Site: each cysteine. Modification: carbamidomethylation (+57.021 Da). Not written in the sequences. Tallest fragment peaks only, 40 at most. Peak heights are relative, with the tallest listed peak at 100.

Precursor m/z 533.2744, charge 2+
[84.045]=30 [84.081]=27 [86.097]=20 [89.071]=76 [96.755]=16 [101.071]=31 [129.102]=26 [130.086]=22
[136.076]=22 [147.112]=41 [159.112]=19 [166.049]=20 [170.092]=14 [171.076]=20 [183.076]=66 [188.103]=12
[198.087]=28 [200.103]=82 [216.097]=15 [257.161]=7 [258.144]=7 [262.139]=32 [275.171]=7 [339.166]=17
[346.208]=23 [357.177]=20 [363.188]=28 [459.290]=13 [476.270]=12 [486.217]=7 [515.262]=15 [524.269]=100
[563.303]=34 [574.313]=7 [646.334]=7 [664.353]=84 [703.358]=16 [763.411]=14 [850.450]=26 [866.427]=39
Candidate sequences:
  QSSVTSLTDK 0.99
Mods: none | Monoisotopic mass: 1064.5350 Da | Protein: Thioredoxin domain-containing protein (TRIADDRAFT_60230, B3S7N1) | Location: 462-471 | Order taken from the database: Q1-S2, S3-V4
Peaks accounted for: 84.05 is Imm-Q-NH3, 84.08 is Imm-K-NH3, 86.10 is Imm-L/I, 101.07 is a1, 129.10 is y1-H2O, 130.09 is y1-NH3, 147.11 is y1, 188.10 is a2, 198.09 is b2-H2O, 216.10 is b2, 262.14 is y2, 363.19 is y3, 476.27 is y4, 486.22 is b5-NH3, 524.27 is prec-H2O^2+, 563.30 is y5, 646.33 is y6-H2O, 664.35 is y6, 703.36 is b7, 850.45 is y8

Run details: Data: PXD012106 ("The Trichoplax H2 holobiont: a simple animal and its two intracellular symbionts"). Taxonomy: Trichoplax sp. H2. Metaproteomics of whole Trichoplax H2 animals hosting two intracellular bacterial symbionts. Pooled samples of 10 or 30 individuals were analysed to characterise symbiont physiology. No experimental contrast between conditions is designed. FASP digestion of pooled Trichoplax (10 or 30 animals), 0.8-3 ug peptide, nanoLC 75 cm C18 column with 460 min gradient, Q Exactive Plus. Sample conditions: material: whole animals. Protein cleavage by trypsin. Fragmentation type: HCD.